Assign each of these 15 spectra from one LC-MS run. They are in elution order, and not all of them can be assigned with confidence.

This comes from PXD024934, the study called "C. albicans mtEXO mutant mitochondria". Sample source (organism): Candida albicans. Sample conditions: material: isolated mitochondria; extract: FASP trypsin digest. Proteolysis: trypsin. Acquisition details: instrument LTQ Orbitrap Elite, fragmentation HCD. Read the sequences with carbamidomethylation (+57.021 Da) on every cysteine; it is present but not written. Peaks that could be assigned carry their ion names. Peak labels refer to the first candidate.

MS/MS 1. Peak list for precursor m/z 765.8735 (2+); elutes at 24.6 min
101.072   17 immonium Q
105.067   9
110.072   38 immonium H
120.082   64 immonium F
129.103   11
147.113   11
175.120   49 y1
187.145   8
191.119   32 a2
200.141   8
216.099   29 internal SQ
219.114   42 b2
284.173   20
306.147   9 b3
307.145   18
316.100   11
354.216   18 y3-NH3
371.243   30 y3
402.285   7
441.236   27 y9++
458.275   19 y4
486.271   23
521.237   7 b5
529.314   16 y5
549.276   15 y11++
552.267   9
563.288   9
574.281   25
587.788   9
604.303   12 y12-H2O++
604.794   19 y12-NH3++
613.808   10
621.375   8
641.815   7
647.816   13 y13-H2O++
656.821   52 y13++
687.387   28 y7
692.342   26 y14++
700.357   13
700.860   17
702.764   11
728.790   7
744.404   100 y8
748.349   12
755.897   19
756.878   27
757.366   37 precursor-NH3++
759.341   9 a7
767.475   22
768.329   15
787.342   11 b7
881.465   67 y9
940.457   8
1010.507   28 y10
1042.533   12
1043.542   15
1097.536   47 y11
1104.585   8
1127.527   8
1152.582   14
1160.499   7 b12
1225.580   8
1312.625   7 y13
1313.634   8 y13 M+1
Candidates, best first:
- FASQSEHGGTASPVR (99%)
Error: +6.6 ppm | Protein's organism: Candida albicans

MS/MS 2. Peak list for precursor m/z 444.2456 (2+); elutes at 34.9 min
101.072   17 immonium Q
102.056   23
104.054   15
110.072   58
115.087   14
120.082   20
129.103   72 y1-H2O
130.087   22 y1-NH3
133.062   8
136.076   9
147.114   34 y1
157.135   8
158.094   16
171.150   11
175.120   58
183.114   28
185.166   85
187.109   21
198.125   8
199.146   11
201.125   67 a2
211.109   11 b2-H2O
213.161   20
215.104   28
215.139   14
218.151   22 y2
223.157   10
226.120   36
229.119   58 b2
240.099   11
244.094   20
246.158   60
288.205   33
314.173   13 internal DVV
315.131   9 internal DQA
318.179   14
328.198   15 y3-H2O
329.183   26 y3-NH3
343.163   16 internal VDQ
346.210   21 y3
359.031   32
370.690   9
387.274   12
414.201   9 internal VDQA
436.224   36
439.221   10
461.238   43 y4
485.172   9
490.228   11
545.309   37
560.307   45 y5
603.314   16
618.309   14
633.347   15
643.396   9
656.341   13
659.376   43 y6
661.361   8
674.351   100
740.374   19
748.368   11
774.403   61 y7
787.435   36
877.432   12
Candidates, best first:
- IDVVDQAK (99%)
Error: +0.7 ppm | Protein's organism: Candida albicans

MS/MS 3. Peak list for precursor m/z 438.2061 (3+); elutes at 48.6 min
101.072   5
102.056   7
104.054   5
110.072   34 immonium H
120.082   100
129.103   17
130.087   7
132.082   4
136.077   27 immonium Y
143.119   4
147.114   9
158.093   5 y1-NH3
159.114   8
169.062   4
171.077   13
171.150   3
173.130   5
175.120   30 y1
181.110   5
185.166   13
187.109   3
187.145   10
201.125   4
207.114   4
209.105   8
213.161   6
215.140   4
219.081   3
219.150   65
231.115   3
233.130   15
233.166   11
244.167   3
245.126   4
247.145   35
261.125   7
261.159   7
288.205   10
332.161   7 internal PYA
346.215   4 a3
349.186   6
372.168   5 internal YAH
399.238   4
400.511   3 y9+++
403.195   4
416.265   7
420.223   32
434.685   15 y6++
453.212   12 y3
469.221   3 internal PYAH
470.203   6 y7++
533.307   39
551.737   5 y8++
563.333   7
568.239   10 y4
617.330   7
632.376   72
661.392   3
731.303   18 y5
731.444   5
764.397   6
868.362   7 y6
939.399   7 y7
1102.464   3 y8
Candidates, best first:
- LPYAHYDYDR (99%)
Error: +6.1 ppm | Protein's organism: Candida albicans

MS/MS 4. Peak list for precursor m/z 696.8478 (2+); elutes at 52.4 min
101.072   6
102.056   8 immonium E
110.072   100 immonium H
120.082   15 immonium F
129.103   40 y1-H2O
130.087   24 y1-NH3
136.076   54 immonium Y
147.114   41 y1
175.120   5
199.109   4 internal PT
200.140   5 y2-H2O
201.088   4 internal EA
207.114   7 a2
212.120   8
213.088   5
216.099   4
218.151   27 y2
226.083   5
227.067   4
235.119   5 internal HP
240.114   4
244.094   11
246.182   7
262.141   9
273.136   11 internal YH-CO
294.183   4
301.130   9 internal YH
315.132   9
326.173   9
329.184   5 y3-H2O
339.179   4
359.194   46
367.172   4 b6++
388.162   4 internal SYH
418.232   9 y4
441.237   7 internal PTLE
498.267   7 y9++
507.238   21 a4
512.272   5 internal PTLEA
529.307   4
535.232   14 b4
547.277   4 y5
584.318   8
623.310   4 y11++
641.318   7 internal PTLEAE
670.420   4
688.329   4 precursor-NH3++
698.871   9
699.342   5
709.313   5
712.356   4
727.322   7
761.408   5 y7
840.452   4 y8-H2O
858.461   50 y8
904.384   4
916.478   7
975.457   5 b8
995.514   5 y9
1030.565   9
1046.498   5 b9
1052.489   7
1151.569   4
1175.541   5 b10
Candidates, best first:
- FSYHPTLEAEAK (99%)
Error: +6.4 ppm | Protein's organism: Candida albicans

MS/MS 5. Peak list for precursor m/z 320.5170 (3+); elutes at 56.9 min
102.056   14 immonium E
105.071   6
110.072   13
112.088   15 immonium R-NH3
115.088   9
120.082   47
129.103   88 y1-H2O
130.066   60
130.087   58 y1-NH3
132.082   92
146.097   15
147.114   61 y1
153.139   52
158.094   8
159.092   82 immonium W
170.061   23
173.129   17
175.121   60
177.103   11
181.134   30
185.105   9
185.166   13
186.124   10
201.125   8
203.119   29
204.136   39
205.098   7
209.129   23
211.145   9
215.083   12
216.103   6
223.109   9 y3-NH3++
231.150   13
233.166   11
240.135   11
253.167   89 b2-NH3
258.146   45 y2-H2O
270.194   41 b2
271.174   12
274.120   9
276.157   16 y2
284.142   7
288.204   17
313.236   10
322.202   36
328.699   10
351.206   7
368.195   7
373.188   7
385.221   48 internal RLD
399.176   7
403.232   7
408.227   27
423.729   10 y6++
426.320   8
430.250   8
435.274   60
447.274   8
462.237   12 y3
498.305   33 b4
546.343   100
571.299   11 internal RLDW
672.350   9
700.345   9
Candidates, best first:
- LRLDWEK (99%)
Error: +5.8 ppm | Protein's organism: Candida albicans

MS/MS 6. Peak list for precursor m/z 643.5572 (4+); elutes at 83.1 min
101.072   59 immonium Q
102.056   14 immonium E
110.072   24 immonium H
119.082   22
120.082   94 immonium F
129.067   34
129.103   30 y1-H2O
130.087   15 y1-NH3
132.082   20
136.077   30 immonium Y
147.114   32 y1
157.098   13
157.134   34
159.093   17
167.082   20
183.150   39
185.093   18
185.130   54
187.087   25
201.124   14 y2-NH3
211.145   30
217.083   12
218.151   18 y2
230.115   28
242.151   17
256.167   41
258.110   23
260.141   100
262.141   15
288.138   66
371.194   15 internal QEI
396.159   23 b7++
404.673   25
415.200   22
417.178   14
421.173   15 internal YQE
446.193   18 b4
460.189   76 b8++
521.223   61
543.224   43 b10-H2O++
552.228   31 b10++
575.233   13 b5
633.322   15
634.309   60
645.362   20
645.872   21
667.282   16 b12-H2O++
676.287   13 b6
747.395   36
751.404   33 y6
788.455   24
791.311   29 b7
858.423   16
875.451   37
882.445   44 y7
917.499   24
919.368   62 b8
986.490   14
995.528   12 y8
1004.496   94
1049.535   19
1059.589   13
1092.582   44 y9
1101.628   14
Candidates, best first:
- HGHNETDQPSFTQPLMYQEIAK (99%)
Error: +5.3 ppm | Protein's organism: Candida albicans
Probably mixed in: IAALESAGVVVEK (2+), giving 185.130 b2 | 256.167 b3 | 788.455 y8 | 917.499 y9 | 1101.628 y11

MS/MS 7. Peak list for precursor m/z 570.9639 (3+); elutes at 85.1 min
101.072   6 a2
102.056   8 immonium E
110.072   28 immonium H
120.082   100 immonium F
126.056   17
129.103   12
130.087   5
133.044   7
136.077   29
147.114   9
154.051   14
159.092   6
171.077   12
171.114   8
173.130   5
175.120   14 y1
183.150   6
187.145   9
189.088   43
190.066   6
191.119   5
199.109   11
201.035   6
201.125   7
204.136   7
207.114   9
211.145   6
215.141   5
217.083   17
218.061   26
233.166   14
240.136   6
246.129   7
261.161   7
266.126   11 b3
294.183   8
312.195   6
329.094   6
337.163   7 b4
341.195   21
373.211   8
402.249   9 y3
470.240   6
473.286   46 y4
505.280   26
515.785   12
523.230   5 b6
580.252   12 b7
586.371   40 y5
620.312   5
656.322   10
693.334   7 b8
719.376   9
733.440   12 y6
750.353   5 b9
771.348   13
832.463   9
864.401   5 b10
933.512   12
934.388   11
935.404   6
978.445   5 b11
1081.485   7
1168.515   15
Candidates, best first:
- GAHAGEGLGNNFLANIR (99%)
Error: +5.9 ppm | Protein's organism: Candida albicans

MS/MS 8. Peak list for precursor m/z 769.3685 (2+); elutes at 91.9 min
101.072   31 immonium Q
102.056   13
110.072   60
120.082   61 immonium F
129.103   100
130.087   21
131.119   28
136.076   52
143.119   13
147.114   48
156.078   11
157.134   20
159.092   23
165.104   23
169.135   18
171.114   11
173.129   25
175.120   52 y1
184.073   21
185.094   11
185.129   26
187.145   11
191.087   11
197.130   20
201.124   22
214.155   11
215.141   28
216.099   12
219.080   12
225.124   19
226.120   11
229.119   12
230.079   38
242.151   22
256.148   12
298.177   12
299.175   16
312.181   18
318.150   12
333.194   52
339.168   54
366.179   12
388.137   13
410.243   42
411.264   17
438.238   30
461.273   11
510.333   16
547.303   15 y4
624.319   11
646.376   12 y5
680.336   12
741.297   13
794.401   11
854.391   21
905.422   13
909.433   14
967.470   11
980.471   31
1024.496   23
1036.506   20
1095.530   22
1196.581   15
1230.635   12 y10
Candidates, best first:
- FCQDNNLVQMIR (90%)
Error: +3.1 ppm | Protein's organism: Candida albicans

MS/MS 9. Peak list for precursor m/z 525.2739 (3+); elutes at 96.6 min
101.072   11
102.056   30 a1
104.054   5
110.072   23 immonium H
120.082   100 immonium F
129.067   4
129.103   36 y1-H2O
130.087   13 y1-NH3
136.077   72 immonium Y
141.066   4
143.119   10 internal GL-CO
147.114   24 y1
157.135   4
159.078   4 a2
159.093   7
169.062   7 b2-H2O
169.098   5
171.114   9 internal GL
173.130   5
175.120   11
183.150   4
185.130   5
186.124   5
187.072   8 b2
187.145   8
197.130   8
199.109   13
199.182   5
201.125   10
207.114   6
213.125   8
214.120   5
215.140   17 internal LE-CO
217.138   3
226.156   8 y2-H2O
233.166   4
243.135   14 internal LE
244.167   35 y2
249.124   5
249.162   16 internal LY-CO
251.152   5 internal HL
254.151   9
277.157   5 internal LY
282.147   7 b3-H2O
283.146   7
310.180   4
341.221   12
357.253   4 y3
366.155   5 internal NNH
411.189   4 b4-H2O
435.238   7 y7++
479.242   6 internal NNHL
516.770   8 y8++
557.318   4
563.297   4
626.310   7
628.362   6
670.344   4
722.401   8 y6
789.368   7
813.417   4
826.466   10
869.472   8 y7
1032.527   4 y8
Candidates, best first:
- EGLELYFNNHLPK (99%)
Error: +4.0 ppm | Protein's organism: Candida albicans

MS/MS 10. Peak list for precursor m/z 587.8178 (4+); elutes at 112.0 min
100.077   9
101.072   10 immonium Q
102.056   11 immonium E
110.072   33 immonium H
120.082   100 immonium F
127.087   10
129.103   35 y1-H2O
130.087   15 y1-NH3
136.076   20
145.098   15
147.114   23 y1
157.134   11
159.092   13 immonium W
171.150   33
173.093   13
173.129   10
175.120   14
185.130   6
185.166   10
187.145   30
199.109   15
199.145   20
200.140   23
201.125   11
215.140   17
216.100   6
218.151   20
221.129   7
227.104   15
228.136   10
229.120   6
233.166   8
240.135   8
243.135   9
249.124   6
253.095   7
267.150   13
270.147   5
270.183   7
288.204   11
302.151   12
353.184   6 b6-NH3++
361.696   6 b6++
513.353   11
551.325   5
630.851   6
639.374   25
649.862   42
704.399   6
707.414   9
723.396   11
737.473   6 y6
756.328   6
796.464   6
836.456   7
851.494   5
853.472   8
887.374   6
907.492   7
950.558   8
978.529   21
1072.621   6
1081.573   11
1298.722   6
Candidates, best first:
- KLDIHDPEFTTQWHLINLK (60%)

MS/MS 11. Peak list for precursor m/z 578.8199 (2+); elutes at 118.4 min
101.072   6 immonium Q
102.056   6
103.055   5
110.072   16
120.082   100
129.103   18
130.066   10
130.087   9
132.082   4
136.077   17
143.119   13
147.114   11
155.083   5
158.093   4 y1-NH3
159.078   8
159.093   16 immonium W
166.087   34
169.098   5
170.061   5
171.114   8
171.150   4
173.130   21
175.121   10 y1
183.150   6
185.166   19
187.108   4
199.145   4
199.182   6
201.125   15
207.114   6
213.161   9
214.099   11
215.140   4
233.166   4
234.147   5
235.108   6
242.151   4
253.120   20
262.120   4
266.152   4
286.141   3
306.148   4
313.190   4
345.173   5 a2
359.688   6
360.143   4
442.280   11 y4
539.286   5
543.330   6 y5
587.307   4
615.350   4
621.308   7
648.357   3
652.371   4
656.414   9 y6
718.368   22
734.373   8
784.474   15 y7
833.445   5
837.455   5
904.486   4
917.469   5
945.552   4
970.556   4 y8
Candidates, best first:
- WWQLTPLGR (90%)
Error: +5.5 ppm | Protein's organism: Candida albicans
Probably mixed in: KVTEEFVASF (2+), giving 166.087 y1 | 253.120 y2 | 587.307 b5 | 734.373 b6 | 833.445 b7 | 904.486 b8

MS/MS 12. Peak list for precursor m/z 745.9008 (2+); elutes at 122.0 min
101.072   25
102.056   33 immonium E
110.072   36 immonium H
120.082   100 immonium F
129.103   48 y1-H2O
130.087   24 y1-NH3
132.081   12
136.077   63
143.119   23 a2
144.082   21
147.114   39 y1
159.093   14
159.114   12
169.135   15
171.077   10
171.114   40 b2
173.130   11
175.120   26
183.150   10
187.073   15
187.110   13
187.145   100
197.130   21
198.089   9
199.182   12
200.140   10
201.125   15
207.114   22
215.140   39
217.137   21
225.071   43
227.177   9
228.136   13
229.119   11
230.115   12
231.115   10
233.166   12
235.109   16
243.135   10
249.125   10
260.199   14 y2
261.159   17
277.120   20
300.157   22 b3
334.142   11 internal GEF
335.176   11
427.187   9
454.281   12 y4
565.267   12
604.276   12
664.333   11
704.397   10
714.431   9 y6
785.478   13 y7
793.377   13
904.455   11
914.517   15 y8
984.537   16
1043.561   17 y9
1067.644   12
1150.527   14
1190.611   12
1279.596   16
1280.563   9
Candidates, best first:
- IGEFEEAFLGHLK picked at isotope +1 (90%)

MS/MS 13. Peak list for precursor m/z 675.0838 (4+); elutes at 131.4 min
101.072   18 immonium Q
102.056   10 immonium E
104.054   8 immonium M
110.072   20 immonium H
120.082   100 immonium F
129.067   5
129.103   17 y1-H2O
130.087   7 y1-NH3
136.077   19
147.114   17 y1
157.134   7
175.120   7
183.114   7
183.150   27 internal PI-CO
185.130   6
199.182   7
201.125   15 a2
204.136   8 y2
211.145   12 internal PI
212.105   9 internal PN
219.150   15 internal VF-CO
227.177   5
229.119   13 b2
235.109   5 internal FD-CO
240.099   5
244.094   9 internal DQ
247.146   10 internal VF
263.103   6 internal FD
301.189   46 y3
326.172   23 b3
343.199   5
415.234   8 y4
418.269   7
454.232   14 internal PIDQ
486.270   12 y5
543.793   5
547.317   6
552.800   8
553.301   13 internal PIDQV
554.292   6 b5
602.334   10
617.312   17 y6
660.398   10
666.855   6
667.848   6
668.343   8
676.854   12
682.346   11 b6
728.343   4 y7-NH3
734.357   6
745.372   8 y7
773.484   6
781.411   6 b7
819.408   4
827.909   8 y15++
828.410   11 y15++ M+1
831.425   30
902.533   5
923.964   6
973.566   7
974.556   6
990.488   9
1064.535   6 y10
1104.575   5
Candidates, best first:
- IDPIDQVFDPNLHEATFQMANPGK (99%)
Error: +5.8 ppm | Protein's organism: Candida albicans
Probably mixed in: KPIHAEPPSFVEQSTAAEILETGIK (4+), giving 418.269 y4 | 660.398 y6 | 773.484 y7 | 973.566 y9

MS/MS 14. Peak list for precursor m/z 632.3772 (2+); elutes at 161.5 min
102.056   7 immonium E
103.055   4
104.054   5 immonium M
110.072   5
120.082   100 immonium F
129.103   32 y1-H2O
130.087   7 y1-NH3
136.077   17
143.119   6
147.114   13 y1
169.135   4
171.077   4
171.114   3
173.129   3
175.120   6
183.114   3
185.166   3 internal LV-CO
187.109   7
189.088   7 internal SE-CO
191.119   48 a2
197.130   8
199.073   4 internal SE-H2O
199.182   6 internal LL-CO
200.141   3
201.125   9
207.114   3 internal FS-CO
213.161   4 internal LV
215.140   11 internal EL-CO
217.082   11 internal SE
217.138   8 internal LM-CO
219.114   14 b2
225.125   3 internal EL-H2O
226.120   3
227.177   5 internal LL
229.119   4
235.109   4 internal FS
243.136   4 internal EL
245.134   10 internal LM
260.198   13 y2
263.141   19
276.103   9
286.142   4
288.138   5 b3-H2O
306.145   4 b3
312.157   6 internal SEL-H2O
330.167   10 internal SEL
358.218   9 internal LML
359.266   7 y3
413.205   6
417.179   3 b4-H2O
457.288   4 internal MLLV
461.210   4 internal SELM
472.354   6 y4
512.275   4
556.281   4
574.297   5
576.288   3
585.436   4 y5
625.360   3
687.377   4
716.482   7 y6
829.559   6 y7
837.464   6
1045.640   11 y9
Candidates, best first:
- AFSELMLLVLK (99%)
Error: +7.1 ppm | Protein's organism: Candida albicans

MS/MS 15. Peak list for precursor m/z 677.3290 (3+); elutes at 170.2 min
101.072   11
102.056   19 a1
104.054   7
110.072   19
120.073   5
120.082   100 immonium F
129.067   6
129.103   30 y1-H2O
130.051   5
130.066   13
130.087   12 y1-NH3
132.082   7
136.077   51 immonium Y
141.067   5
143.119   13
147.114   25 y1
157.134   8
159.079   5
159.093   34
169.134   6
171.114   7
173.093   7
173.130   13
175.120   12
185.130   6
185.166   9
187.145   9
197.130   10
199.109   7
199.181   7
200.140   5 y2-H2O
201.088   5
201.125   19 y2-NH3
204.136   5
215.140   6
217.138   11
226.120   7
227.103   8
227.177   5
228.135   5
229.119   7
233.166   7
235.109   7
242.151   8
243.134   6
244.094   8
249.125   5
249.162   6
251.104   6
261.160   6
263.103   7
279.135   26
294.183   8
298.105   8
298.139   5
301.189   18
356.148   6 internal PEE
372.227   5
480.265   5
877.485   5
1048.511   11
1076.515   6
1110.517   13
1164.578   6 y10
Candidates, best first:
- EDVDFFIPEEVSEYLAK (60%)